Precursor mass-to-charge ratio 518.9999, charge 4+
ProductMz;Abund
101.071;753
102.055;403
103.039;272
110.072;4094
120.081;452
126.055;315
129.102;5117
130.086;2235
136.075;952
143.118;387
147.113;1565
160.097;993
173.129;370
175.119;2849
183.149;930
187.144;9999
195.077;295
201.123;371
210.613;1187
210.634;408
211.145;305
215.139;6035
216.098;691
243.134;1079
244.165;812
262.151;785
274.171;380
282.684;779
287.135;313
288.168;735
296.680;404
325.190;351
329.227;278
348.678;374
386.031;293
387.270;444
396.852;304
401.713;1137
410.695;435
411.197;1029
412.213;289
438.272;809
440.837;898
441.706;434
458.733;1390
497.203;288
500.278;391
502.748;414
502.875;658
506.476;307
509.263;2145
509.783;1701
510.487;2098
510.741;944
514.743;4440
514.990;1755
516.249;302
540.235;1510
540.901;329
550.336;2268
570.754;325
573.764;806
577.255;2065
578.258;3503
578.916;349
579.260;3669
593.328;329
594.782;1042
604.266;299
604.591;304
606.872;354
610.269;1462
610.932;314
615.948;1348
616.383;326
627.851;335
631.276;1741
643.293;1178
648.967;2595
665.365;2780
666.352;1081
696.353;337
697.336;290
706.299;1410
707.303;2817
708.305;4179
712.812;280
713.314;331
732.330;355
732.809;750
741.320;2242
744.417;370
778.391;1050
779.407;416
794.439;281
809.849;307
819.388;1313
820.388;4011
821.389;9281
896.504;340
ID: KVLNHGYDDDNHDYIVR (0.99)
Mods: none; Theoretical neutral mass: 2071.9712 Da; Mass error: -0.3 ppm; Share of listed intensity explained: 34%; Bonds covered: 15 of 16; Species: Homo sapiens; Measured neutral mass: 2071.970 Da
Peak identities: 110.072 [imm H] | 136.075 [imm Y] | 175.119 [y1] | 211.145 [b2-17] | 288.168 [b5-17^2] | 296.680 [b5^2] | 325.190 [b6^2] | 387.270 [y3] | 401.713 [y6^2] | 438.272 [b4-17] | 458.733 [y7^2] | 514.743 [prec-17^4] | 514.990 [prec-17^4 iso1] | 516.249 [y8^2] | 540.235 [y13^3] | 550.336 [y4] | 570.754 [b10-17^2] | 573.764 [y9^2] | 578.258 [y14^3] | 579.260 [b10^2] | 615.948 [y15^3] | 631.276 [y10^2] | 648.967 [y16^3] | 665.365 [y5] | 712.812 [y11^2] | 713.314 [y11^2 iso1] | 732.809 [y12-17^2] | 741.320 [y12^2] | 794.439 [b7-18] | 809.849 [y13^2]

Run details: The sample originates from Homo sapiens. The peptides result from digestion with trypsin. The spectra were recorded with HCD fragmentation.